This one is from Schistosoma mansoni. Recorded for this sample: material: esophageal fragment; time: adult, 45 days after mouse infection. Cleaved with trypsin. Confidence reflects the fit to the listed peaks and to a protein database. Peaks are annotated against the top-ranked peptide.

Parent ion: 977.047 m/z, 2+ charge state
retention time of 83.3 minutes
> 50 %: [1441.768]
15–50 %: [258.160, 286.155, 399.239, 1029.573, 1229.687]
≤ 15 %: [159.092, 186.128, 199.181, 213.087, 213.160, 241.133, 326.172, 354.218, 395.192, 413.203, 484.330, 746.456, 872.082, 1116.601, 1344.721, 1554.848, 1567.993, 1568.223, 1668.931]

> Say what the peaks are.
746.456 y6, 1029.573 y9, 1116.601 y10, 1229.687 y11, 1344.721 y12, 1441.768 y13, 1554.848 y14, 286.155 b2, 399.239 b3, 258.160 a2, 213.087 internal PD, 213.160 internal VL, 326.172 internal IPD, 413.203 internal PDLS, 159.092 immonium W

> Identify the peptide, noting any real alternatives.
WVLIPDLSPGEPFIITR
Probability correct: 0.99
Alternative assignments: n/a